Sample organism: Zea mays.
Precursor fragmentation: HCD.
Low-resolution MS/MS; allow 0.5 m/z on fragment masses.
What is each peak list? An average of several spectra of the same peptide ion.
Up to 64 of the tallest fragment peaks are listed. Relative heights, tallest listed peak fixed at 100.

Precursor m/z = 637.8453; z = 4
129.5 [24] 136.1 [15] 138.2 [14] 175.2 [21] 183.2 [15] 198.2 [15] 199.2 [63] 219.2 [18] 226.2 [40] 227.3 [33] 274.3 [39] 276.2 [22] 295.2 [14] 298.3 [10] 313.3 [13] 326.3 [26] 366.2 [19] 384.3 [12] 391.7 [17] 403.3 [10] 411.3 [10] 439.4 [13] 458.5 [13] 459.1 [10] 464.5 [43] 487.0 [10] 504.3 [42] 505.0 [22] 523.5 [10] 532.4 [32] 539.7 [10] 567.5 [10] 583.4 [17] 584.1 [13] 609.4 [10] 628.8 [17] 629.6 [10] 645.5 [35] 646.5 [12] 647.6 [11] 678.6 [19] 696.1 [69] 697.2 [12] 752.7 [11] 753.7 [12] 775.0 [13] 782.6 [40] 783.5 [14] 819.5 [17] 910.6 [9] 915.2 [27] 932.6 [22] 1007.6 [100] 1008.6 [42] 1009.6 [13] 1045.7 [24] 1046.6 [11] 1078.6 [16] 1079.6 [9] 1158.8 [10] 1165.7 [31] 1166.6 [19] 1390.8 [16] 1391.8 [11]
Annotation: y1 +R = 175.2, y2 +V = 274.3, y3 +E = 403.3, y4 +E = 532.4, y5 +I = 645.5, y6 +H = 782.6, y7 +Q = 910.6, y8 +P = 1007.6, y8++ = 504.3, y9 +A = 1078.6, y10 +S = 1165.7, y10++ = 583.4, y12 +PQ = 1390.8, y12++ = 696.1, y12+++ = 464.5, y13++ +L = 752.7, y16++ +PID = 915.2, y20+++ = 775.0, b3 +LLA = 298.3, b9 = 1045.7, b9++ = 523.5, b10 +L = 1158.8, a2 = 199.2, y5 isotope = 646.5, y6 isotope = 783.5, y8 isotope = 1008.6, b9 isotope = 1046.6, y9 isotope = 1079.6, y10 isotope = 1166.6, y12 isotope = 1391.8
Sequence: LLAM(+15.99)FKPIDLPQSAPQHIEEVR 99%
Modified residues: oxidation on M4
Elemental formula: C115H186N30O33S
Calculated mass: 2547.3519 Da
Share of listed intensity explained: 59%
Cleavages seen: 15 of 21
Order not fixed by the main ion series: M4-K6, P7-D9, P11-Q12